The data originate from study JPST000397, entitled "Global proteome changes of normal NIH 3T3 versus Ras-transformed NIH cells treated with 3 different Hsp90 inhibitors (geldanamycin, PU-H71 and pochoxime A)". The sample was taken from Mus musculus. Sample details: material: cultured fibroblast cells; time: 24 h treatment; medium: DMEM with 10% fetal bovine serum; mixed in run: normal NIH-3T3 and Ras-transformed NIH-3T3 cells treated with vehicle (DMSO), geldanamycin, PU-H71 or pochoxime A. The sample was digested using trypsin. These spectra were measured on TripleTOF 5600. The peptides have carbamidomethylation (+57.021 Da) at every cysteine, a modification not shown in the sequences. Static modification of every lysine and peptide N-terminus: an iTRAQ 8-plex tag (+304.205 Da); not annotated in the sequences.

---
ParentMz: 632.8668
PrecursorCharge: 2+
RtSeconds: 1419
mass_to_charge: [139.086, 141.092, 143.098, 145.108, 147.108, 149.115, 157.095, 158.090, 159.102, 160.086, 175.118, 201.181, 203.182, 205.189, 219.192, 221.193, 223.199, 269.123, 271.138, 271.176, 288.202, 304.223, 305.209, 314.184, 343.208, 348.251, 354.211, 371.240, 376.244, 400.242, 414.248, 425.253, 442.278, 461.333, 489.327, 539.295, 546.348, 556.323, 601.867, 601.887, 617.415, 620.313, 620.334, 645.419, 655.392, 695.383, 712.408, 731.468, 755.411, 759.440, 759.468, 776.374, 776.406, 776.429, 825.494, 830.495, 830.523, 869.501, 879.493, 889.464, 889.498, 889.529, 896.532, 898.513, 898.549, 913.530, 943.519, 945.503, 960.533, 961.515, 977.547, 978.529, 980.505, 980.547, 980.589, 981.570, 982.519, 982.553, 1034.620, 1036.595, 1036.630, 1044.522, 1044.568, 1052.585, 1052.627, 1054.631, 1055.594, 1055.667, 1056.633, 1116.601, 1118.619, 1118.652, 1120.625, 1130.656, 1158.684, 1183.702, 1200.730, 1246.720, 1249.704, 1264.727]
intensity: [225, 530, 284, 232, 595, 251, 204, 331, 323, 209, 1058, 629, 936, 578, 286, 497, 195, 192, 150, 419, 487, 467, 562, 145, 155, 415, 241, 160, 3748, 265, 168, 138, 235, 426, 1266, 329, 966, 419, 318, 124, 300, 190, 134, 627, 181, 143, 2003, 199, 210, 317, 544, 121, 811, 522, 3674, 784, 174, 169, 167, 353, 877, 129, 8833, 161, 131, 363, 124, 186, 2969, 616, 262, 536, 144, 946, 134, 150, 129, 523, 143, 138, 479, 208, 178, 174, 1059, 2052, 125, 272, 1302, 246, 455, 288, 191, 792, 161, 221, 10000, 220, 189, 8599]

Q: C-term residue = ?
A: Arginine (R)

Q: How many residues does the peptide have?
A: Residue count: 9.

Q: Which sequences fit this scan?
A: ALGVNAM[+15.9949]LR
Posterior probability: 99%

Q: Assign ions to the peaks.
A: [(158.090, "y1-NH3"), (175.118, "y1"), (271.176, "y2-NH3"), (288.202, "y2"), (305.209, "whole tag"), (348.251, "a1"), (371.240, "y3-CH4SO"), (376.244, "b1"), (442.278, "y4-CH4SO"), (461.333, "a2"), (489.327, "b2"), (546.348, "b3"), (620.313, "y5"), (645.419, "b4"), (712.408, "y7-CH4SO"), (731.468, "a5"), (759.468, "b5"), (776.406, "y7"), (825.494, "y8-CH4SO"), (830.495, "b6"), (889.498, "y8"), (913.530, "b7-CH4SO"), (977.547, "b7"), (1264.727, "precursor")]

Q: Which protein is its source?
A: Cellular retinoic acid-binding protein 1 (Crabp1, P62965), residues 22 to 30.